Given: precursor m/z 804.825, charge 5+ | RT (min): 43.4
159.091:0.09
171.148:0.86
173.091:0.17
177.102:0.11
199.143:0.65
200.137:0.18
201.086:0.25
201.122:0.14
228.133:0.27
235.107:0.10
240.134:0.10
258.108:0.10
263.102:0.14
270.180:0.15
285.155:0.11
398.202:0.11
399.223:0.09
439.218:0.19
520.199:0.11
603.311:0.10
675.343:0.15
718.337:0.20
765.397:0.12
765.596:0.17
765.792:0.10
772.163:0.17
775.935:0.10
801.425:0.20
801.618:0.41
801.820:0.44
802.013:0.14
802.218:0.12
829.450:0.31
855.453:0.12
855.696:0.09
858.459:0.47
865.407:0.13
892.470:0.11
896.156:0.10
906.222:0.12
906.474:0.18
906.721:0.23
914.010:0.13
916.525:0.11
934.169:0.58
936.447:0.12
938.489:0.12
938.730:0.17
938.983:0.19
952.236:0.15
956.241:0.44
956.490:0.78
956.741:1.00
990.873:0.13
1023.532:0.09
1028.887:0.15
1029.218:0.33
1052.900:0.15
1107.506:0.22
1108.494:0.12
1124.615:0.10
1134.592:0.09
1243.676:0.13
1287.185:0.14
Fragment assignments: y3 +YEK 439.22, y5 +HV 675.34, y7 +KI 916.53, y9 +AH 1124.62, y13++ 775.94, y15++ +YI 914.01, y21++ 1243.68, y21+++ 829.45, y22++ +S 1287.19, y22+++ 858.46, y23+++ +I 896.16, y24+++ +N 934.17, y26+++ +GI 990.87, y27+++ +N 1028.89, b2 +VV 199.14, b3 +A 270.18, b4 +E 399.22, b6 +GF 603.31, b7 +D 718.34, b8 +F 865.41, b9 +A 936.45, b11 +NG 1107.51, a2 171.15, int(AE-CO) 173.09, int(IN-CO) 200.14, int(AE) 201.09, int(IS) 201.12, int(IN) 228.13, int(FD-CO) 235.11, int(AEG) 258.11, int(FD) 263.10, int(NGI) 285.16, int(PDGK) 398.20, y27+++ 13C 1029.22
Sequence: VVAEGFDFANGINISPDGKYVYIAELLAHKIHVYEK
Posterior probability: 0.99
Other contenders: -
Modified residues: none
Chemical formula: C188H283N45O53
Backbone bonds with an ion: 19 of 35
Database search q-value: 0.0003
Measured neutral mass: 4019.089 Da

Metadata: Digest: trypsin. Precursor fragmentation: HCD.